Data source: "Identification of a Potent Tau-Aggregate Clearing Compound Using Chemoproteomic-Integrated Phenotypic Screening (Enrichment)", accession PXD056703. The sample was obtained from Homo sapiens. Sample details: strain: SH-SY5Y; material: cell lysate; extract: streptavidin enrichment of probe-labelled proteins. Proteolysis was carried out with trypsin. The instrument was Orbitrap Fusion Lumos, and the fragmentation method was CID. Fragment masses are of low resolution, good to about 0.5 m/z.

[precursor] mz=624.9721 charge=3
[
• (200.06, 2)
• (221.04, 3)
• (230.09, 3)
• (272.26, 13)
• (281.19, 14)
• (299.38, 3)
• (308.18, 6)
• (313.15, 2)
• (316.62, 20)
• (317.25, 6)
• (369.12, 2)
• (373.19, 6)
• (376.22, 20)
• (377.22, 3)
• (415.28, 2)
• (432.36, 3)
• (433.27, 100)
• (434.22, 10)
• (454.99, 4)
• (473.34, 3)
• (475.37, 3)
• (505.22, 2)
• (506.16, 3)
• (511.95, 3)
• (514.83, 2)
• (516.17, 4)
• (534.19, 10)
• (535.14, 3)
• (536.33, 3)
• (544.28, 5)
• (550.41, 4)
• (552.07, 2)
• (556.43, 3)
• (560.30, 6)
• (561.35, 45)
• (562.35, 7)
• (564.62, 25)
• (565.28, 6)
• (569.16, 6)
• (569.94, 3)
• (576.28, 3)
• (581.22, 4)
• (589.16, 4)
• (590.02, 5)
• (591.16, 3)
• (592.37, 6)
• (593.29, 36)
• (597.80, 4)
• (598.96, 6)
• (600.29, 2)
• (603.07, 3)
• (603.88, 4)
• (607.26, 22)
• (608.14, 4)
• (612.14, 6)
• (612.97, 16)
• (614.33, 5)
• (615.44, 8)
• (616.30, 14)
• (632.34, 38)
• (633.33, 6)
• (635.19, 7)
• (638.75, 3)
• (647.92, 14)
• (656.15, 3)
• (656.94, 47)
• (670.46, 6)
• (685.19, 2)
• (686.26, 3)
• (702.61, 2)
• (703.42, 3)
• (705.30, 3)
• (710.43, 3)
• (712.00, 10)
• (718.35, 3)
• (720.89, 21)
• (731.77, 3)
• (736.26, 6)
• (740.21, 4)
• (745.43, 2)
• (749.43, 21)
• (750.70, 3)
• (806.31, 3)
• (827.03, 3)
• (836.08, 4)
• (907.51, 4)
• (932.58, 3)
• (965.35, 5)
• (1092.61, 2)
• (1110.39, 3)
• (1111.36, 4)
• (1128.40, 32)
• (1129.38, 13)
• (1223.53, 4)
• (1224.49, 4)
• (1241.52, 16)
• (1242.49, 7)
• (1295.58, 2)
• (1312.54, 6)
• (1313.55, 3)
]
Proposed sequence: TTDDTTTDNYIAQGK(+229.16)
Assignment confidence: 0.99
Could also be: nothing close
Mods: a TMT 6/10/11-plex tag on K15; Intensity explained: 66%; Bonds covered: 9 of 14; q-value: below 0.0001; Protein's organism: Homo sapiens; Order not shown by the fragments: T1-T5, D8-N9
Annotated peaks: y_1 = 376.22, y_2 = 433.27, y_3 = 561.35, y_3 2+ = 281.19, y_4 = 632.34, y_4 2+ = 316.62, y_5 = 745.43, y_10 2+ = 670.46, b_5 = 534.19, b_6 = 635.19, b_7 = 736.26, b_9 = 965.35, b_10 = 1128.40, b_10 2+ = 564.62, b_11 = 1241.52, b_12 = 1312.54, b_12 2+ = 656.94, b_14 2+ = 749.43, y_3-NH3 = 544.28, y_4-H2O = 614.33, y_4-NH3 = 615.44, b_5-H2O = 516.17, b_10-H2O = 1110.39, b_12-H2O 2+ = 647.92, a_6 = 607.26, b_13-H2O 2+ or y_11-H2O 2+ = 712.00, y_11 2+ or b_13 2+ = 720.89, y_1 M+1 = 377.22, y_2 M+1 = 434.22, b_5 M+1 = 535.14, y_3 M+1 = 562.35, y_4 M+1 = 633.33, b_10 M+1 = 1129.38, b_11 M+1 = 1242.49, b_12 M+1 = 1313.55